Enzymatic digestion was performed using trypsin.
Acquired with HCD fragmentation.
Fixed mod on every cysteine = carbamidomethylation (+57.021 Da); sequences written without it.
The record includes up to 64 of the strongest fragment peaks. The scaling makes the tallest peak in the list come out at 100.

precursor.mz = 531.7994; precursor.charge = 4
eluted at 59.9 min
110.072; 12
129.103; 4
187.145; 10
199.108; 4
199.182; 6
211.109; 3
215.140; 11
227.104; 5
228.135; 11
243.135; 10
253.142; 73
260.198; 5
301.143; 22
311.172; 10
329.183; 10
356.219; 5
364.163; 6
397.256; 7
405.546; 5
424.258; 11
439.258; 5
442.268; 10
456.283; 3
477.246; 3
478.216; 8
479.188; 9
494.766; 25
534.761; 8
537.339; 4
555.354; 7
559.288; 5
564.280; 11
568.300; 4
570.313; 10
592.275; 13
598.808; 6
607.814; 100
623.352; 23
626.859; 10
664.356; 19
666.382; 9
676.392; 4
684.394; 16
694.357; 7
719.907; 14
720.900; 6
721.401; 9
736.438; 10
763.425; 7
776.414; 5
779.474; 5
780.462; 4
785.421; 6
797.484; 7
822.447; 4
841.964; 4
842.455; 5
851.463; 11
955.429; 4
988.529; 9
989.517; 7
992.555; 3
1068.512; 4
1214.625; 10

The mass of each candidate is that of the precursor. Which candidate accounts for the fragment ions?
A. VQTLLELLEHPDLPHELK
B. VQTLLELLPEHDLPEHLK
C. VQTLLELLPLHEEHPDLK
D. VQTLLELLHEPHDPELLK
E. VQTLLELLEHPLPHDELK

B. A count of matched b and y ions gives 18 for A, 21 for B, 16 for C, 17 for D and 16 for E.

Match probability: 0.99
Labelled peaks: y10(2+) = 607.814 | y8(2+) = 494.766 | y5 = 623.352 | y11(2+) = 664.356 | b6 = 684.394 | internal-PEHDL = 592.275 | H immonium = 110.072 | b4-18 = 424.258 | y7 = 851.463 | internal-TL = 215.140 | b2 = 228.135 | internal-LE = 243.135 | y6 = 736.438 | internal-TL-28 = 187.145 | b3 = 329.183 | b3-18 = 311.172 | b4 = 442.268 | y10 = 1214.625 | b6-18 = 666.382 | y12(2+) iso1 = 721.401 | y8 = 988.529 | internal-PEHD = 479.188 | y3 = 397.256 | b7 = 797.484 | b5 = 555.354 | y10-18(2+) = 598.808 | internal-PEH = 364.163 | y12(2+) = 720.900 | y13(2+) = 785.421 | y2 = 260.198 | y13-18(2+) = 776.414 | internal-LLE = 356.219 | b7-18 = 779.474 | internal-PE = 227.104 | y10(3+) = 405.546 | y9(2+) = 559.288 | y1-18 = 129.103 | b5-18 = 537.339 | internal-PE-28 = 199.108 | y14(2+) = 841.964 | internal-QTLL = 456.283 | b2-17 = 211.109 | internal-LPEH = 477.246